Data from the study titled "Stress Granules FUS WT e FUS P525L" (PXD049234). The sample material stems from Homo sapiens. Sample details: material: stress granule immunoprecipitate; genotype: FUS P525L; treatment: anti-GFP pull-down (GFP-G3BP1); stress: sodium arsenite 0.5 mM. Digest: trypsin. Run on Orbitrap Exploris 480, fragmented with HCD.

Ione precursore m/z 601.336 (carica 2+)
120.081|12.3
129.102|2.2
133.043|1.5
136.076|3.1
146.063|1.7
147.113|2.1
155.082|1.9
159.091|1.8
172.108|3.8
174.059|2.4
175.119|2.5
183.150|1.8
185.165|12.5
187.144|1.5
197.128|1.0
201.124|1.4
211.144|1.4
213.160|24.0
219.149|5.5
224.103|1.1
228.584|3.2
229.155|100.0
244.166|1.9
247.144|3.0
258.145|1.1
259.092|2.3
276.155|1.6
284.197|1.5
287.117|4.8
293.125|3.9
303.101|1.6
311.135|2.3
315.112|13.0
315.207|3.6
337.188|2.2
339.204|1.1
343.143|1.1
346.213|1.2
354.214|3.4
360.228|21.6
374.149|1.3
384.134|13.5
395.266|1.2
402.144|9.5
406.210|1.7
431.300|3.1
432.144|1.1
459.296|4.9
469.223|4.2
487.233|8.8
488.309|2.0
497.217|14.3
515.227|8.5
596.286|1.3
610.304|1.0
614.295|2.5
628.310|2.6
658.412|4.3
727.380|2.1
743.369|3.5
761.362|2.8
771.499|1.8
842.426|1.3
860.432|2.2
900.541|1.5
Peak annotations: 120.081 is immonium F; 133.043 is immonium C(cam); 155.082 is int(PG); 185.165 is a2; 197.128 is int(VP); 201.124 is int(SI); 211.144 is y2-H2O; 213.160 is b2; 219.149 is int(VF-CO); 229.155 is y2; 247.144 is int(VF); 315.112 is int(PGC[+57.0215]); 346.213 is int(VFV); 360.228 is b3; 402.144 is int(PGC[+57.0215]S); 431.300 is a4; 459.296 is b4; 515.227 is int(PGC[+57.0215]SI); 628.310 is y6-H2O; 743.369 is y7; 842.426 is b8-H2O; 860.432 is b8
Sequence: IVFVPGC[+57.0215]SIPL - very high
PTMs: carbamidomethylation on C7 | Elemental formula: C57H92N12O14S | Explained intensity: 65% | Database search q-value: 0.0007 | Organism: Homo sapiens | Neutral mass: 1200.657 Da | Specificity: one end was not made by the enzyme | Stretches of unproven order: I1-V2, P5-S8, P10-L11